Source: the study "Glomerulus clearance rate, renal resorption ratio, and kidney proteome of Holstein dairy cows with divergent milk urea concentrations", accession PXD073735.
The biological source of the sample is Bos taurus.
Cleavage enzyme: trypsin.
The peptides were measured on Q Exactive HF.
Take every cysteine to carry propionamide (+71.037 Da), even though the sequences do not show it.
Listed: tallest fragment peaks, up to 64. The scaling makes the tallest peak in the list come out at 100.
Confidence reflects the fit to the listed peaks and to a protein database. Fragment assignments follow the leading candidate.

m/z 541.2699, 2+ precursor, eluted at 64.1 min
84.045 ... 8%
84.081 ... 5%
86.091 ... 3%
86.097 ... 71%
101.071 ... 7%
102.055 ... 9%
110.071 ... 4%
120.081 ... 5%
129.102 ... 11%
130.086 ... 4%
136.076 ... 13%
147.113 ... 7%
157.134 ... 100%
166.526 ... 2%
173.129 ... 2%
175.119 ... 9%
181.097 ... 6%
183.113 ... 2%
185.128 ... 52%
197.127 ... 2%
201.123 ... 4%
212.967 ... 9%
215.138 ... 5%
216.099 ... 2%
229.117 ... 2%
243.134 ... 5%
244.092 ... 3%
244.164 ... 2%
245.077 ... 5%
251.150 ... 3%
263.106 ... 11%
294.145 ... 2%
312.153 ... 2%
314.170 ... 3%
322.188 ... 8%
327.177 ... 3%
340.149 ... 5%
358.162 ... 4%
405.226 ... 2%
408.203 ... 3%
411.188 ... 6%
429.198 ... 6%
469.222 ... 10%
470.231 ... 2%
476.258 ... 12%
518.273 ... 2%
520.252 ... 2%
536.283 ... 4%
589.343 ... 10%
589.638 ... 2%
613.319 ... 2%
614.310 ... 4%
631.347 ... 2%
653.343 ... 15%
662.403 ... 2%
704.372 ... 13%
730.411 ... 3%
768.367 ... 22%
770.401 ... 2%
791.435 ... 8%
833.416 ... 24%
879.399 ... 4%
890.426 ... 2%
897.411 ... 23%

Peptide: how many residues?
9 residues in total.

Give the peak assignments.
175.119 (y1 +R), 322.188 (y2 +F), 469.222 (y3 +M(ox)), 653.343 (y5 +LA), 327.177 (y5++), 768.367 (y6 +D), 897.411 (y7 +E), 185.128 (b2 +AL), 314.170 (b3 +E), 429.198 (b4 +D), 613.319 (b6 +LA), 405.226 (y3-CH4SO), 476.258 (y4-CH4SO), 589.343 (y5-CH4SO), 704.372 (y6-CH4SO), 833.416 (y7-CH4SO), 879.399 (y7-H2O), 411.188 (b4-H2O), 157.134 (a2), 201.123 (internal DL-CO), 215.138 (internal LE-CO), 229.117 (internal DL), 243.134 (internal LE), 245.077 (internal ED), 340.149 (internal LED-H2O), 358.162 (internal LED), 84.045 (Imm-E-H2O), 86.097 (Imm-L/I), 102.055 (Imm-E), 120.081 (Imm-F)

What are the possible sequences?
ALEDLAM(ox)FR
Match confidence: confident

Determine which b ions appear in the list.
b2, b3, b4 and b6.

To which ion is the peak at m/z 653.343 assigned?
What appears at m/z 653.343 is y5, namely the last 5 residues (LAMFR), charge 1+.

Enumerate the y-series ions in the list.
y1, y2, y3, y5, y6 and y7.